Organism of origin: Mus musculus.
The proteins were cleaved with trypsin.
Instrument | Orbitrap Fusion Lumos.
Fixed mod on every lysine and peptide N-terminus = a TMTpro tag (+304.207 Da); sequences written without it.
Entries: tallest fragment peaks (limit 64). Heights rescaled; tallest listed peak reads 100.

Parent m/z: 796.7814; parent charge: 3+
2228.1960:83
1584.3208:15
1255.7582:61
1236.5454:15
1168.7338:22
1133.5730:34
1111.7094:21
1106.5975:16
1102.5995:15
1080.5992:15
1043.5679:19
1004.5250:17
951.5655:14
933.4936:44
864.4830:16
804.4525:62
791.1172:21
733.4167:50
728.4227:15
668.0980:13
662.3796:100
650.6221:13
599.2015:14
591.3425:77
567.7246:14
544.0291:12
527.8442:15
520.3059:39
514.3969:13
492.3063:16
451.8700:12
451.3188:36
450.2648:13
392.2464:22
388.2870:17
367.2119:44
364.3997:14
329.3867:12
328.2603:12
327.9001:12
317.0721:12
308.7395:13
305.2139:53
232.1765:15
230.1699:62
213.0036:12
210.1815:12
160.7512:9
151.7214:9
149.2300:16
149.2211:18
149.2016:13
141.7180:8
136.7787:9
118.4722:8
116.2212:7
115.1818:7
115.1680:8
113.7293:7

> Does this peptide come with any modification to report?
Modifications to report: none.

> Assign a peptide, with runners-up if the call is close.
SGAAAAAEAESGGGGGKK (firm)

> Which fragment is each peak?
662.3796,b5
591.3425,b4
804.4525,b7
1255.7582,y8
305.2139,intact tag
733.4167,b6
933.4936,b8
520.3059,b3
451.3188,y1
1133.5730,b10
392.2464,b1
1168.7338,y7
1111.7094,y6
1004.5250,b9
492.3063,a3
527.8442,y5(2+)
728.4227,y10(2+)

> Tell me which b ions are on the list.
b1, b3, b4, b5, b6, b7, b8, b9 and b10.